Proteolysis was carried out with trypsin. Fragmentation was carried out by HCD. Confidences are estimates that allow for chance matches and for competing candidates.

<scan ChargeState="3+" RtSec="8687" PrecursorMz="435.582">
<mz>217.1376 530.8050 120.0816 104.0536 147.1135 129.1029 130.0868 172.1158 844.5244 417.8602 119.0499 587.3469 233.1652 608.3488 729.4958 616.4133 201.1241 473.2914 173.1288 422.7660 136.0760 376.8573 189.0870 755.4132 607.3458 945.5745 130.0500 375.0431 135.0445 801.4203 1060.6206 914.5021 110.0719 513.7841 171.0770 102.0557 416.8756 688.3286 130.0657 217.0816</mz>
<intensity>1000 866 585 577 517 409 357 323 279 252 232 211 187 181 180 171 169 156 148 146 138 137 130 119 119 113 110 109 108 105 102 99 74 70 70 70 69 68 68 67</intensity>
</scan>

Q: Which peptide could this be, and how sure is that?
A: MIN(deam)TDLSRILK
Reliability: 99%

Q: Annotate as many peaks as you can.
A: 217.1376 a2, 530.8050 y9²⁺, 104.0536 imm. M, 147.1135 y1, 129.1029 y1-H2O, 130.0868 y1-NH3, 844.5244 y7, 587.3469 y10²⁺, 729.4958 y6, 616.4133 y5, 201.1241 LS internal, 473.2914 y8²⁺, 173.1288 LS-CO internal, 422.7660 y7²⁺, 189.0870 N(deam)T-CO internal, 945.5745 y8, 1060.6206 y9, 217.0816 N(deam)T internal

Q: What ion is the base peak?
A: What appears at m/z 217.1376 is a2, namely the first 2 residues (MI), charge 1+, minus CO.

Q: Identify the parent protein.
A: Large ribosomal subunit protein uL4 (RPL4, P36578), residues 284 to 294.

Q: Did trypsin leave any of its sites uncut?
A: The peptide has 1, after R8.

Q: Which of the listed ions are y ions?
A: y1, y5, y6, y7, y8, y9 and y10.